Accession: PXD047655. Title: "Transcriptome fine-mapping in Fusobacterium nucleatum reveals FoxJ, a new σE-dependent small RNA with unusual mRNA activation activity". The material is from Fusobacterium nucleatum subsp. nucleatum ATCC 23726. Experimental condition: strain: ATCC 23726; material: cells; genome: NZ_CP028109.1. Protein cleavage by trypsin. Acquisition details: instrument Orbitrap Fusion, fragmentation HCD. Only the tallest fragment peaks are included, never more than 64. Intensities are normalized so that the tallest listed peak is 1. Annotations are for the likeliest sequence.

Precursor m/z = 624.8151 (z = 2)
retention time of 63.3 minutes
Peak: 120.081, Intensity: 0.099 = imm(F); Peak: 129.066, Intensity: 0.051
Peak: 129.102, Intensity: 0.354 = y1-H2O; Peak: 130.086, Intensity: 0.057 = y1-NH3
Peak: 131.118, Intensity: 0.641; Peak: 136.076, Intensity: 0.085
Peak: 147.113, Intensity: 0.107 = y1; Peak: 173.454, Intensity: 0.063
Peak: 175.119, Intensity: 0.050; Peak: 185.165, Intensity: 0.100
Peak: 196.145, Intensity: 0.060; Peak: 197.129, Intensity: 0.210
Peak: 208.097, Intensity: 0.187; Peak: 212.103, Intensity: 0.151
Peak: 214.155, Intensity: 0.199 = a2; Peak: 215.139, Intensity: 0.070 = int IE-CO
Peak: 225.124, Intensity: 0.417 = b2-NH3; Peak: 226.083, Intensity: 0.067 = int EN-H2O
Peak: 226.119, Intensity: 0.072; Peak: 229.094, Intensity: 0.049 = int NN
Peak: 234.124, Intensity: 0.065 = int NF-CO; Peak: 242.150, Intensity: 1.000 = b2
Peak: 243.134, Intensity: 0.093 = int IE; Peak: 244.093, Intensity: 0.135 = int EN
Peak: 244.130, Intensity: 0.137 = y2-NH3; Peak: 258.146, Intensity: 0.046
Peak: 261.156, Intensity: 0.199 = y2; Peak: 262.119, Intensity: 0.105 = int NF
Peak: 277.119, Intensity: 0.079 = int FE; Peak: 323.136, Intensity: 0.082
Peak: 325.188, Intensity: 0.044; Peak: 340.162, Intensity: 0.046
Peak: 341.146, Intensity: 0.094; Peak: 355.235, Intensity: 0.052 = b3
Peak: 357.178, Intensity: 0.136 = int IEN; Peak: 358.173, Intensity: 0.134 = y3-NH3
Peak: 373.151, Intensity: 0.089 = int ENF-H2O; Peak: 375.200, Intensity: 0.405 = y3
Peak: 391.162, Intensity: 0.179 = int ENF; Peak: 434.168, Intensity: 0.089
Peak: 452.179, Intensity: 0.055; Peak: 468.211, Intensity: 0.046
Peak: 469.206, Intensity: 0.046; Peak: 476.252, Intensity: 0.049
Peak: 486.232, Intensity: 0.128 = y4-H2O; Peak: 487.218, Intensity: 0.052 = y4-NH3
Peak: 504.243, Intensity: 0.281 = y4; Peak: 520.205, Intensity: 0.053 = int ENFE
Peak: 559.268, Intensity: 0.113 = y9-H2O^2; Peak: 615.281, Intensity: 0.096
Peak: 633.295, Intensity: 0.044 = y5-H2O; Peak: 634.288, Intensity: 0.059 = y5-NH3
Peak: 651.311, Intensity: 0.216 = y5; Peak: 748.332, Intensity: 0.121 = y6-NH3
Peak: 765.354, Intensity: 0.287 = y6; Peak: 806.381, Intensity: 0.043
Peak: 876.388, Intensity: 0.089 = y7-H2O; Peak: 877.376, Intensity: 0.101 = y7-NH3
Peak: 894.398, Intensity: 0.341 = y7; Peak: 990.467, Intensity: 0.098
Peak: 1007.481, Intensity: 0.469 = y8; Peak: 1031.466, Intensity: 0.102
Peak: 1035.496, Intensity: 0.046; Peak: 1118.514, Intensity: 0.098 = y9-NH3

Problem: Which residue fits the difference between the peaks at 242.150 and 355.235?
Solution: The match is leucine or isoleucine (L/I): gap 113.085, residue mass 113.084.

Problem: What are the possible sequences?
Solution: IQIENFENNK
ID confidence: 99%

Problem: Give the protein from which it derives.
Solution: MORN repeat protein (HMPREF0397_1393, D5RDV8), residues 159 to 168.

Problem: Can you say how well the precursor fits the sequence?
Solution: Taking 624.8146 as the calculated m/z, the error equals +0.8 ppm.

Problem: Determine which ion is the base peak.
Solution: mz=242.150; ion=b2; description=the first 2 residues (IQ), charge 1+